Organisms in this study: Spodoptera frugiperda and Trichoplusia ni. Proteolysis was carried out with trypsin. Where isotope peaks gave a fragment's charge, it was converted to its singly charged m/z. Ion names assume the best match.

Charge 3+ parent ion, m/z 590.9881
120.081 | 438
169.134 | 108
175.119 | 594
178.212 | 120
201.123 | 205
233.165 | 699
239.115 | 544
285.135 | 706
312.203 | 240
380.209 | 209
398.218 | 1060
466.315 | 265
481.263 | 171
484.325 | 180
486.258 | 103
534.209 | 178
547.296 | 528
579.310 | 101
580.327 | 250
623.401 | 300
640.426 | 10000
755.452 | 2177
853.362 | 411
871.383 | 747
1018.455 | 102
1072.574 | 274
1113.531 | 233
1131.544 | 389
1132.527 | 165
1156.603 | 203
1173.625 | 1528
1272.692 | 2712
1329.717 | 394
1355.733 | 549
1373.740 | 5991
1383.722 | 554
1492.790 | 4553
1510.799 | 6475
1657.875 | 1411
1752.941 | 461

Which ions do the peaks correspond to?
mz,ion
120.081,imm. F
175.119,y1
201.123,int. TV
233.165,a2
239.115,int. HT
285.135,int. FH
312.203,y5-NH3++
380.209,b3-H2O
398.218,b3
466.315,int. PVIR
580.327,b5-H2O
623.401,y5-NH3
640.426,y5
755.452,y6
1072.574,y9
1113.531,b10-H2O
1131.544,b10
1156.603,y10-NH3
1173.625,y10
1272.692,y11
1355.733,y12-H2O
1373.740,y12
1492.790,y13-H2O
1510.799,y13
1657.875,y14

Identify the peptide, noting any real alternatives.
IFHTVTTTDDPVIRR, 0.99

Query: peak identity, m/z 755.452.
The m/z 755.452 peak is y6, meaning the last 6 residues (DPVIRR), charge 1+.

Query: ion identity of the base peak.
The signal at m/z 640.426 is annotated y5: the last 5 residues (PVIRR), charge 1+.